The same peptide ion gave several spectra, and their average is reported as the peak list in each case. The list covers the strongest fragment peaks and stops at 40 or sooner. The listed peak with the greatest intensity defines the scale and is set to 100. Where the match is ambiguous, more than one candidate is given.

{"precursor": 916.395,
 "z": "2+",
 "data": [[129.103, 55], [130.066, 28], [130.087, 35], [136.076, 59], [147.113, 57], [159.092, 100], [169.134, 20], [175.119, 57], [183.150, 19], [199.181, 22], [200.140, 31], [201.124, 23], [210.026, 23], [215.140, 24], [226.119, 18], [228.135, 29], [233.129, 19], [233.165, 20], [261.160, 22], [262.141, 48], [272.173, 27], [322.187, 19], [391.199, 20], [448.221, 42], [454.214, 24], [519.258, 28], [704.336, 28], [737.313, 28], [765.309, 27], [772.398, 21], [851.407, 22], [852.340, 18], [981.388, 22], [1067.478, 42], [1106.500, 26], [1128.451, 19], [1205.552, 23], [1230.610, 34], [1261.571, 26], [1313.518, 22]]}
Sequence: Q(pyro)WSWGHSEFGQAWDK (prob. 99%)
Modified residues: cyclisation to pyroglutamate on Q1 | Explained intensity: 50% | Cleavages seen: 9 of 14
Fragment assignments: 159.092 is imm W | 147.113 is y1 | 129.103 is y1-H2O | 262.141 is y2 | 448.221 is y3 | 1067.478 is y9 | 130.087 is y1-NH3 | 519.258 is y4 | 704.336 is y6 | 737.313 is a6 | 765.309 is b6 | 1261.571 is y11 | 851.407 is y7 | 981.388 is b8 | 1313.518 is b11 | 1128.451 is b9 | 852.340 is b7

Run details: The sample analysed here came from Escherichia coli. Peptide fragmentation: HCD.